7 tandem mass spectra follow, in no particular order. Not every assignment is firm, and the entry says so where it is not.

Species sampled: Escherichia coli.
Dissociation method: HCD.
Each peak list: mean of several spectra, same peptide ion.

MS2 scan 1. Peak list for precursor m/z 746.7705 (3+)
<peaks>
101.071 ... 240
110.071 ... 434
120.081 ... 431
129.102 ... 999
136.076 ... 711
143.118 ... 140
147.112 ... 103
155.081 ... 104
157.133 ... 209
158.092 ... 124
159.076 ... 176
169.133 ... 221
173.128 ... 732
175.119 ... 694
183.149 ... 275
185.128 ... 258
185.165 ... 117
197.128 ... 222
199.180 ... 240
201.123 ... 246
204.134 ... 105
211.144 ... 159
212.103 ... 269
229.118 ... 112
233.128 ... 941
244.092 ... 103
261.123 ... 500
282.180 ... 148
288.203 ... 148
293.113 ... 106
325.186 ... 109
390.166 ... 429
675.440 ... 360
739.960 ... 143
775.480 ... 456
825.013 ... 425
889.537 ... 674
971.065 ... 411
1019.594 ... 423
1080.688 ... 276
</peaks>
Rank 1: TVPYEVAEIRPQVGGIIIKR
Probability correct: 0.90
Annotated peaks: imm(Q) (101.07) | imm(Y) (136.08) | y1-NH3 (158.09) | internal-VP-CO (169.13) | a2 (173.13) | y1 (175.12) | internal-VP (197.13) | b2 (201.12) | internal-EV (229.12) | internal-PY-CO (233.13) | internal-PY (261.12) | internal-YE (293.11) | internal-PQV (325.19) | internal-PYE (390.17) | y12^2 (675.44) | y13^2 (739.96) | y14^2 (775.48) | y15^2 (825.01) | y16^2 (889.54) | y17^2 (971.07) | y18^2 (1019.59) | y10 (1080.69)

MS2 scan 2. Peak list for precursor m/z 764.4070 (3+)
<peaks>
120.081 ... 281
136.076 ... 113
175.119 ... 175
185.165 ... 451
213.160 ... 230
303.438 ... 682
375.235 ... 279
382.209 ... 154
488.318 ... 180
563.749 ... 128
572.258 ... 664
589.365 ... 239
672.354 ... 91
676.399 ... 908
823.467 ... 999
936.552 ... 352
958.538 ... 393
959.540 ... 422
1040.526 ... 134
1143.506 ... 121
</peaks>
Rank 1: VLPGLNIENSGNM(ox)LFSTISLR
Probability correct: 0.90
Annotated peaks: imm(F) (120.08) | y1 (175.12) | a2 (185.17) | b2 (213.16) | y3 (375.24) | internal-PGLN (382.21) | y4 (488.32) | y5 (589.37) | y6 (676.40) | y7 (823.47) | y8 (936.55)

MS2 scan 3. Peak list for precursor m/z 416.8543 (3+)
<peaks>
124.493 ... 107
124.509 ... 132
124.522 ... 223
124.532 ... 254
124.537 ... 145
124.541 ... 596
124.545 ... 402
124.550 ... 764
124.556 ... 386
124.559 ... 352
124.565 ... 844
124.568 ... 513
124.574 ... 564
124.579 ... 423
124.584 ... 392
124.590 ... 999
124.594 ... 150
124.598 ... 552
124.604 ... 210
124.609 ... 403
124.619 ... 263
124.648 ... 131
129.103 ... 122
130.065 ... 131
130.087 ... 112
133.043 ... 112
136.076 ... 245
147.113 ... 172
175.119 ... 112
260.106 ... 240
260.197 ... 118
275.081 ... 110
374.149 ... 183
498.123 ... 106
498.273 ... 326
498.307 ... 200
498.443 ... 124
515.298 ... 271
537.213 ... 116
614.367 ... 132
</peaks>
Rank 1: VC(cam)NYVS(ph)WIK
Probability correct: 0.90
Annotated peaks: y1-H2O (129.10) | y1-NH3 (130.09) | imm(C(cam)) (133.04) | imm(Y) (136.08) | y1 (147.11) | b2 (260.11) | y2 (260.20) | b3 (374.15) | y4-H3PO4 (515.30) | b4 (537.21) | y5-H3PO4 (614.37)

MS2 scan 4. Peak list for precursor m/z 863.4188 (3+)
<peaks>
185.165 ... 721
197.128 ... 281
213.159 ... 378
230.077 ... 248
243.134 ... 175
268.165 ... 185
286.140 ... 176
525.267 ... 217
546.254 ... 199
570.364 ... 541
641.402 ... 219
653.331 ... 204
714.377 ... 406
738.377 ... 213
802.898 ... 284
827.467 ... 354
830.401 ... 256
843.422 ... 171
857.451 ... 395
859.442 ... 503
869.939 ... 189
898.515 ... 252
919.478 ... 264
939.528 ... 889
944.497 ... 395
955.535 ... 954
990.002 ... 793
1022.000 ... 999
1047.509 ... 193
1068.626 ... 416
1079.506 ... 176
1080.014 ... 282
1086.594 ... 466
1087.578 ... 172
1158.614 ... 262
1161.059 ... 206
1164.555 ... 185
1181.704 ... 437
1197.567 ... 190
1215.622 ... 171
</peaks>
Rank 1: VPAYDPEAVAEHAIGM(ox)MMTLNRR
Probability correct: 0.20
Next best: VPAYDPEAVAEHAIGMMM(ox)TLNRR (confidence 0.20); VPAYDPEAVAEHAIGMM(ox)MTLNRR (confidence 0.20)
Annotated peaks (first sequence): b2 (197.13) | b3 (268.17) | b5 (546.25) | y22^3 (830.40) | y18-CH4SO^2 (990.00) | y18^2 (1022.00) | y19-CH4SO^2 (1047.51) | y19^2 (1079.51) | y19^2 isotope (1080.01)

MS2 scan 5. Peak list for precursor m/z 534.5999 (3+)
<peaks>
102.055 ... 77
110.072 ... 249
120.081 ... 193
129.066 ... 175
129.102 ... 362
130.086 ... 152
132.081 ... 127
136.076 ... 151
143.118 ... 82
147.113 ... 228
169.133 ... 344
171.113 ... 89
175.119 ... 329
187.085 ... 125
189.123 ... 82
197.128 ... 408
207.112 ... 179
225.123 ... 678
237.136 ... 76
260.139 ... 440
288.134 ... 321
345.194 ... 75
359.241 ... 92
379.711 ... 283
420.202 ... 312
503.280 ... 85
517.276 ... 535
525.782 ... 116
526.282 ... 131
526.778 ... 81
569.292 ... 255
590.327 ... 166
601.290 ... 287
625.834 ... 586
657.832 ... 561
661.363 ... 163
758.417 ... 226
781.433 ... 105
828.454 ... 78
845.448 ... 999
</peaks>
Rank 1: TWLAEM(ox)SHRDLAR
Probability correct: 0.90
Annotated peaks: imm(E) (102.06) | imm(H) (110.07) | y1 (175.12) | a2 (260.14) | b2 (288.13) | y3 (359.24) | y11-CH4SO^2 (625.83) | y11^2 (657.83)

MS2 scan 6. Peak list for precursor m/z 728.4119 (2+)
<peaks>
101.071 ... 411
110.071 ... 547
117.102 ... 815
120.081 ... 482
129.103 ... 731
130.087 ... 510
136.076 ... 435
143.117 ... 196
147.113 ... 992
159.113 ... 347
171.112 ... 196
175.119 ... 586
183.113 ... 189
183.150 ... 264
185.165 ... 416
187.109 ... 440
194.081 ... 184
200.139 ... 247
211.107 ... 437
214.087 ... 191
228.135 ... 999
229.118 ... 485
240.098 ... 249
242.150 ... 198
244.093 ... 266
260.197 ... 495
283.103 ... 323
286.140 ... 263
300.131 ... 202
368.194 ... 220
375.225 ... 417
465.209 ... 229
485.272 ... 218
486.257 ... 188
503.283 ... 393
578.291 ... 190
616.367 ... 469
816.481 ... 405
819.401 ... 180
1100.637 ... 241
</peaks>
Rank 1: VQQGNLSLLQDIK
Probability correct: 0.99
Annotated peaks: imm(Q) (101.07) | y1-H2O (129.10) | y1-NH3 (130.09) | y1 (147.11) | a2 (200.14) | b2-NH3 (211.11) | b2 (228.14) | y2 (260.20) | internal-QGN (300.13) | y3 (375.23) | y4-H2O (485.27) | y4-NH3 (486.26) | y4 (503.28) | y5 (616.37) | y7 (816.48) | y10 (1100.64)

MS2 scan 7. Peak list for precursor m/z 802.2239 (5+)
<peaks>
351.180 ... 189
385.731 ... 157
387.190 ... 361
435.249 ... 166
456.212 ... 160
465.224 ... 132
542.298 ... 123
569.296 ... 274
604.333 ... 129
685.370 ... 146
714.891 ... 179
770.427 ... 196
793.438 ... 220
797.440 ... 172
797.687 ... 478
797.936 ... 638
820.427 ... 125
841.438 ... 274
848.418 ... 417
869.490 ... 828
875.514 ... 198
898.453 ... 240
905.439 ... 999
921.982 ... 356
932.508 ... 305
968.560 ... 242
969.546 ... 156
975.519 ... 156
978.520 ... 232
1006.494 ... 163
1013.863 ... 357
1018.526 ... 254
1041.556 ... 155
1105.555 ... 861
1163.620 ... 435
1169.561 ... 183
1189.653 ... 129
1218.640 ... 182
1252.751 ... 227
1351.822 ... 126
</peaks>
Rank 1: VGGRVESLAVDEGDAIKAGQVLGELDHKPYEIALMQAK
Probability correct: 0.60
Annotated peaks: b9^2 (435.25) | b11^2 (542.30) | b7 (685.37) | y12^2 (714.89) | b9 (869.49) | y16^2 (921.98) | y26^3 (932.51) | b10 (968.56) | y27^3 (975.52) | y17^2 (978.52) | y28^3 (1013.86) | y10 (1163.62)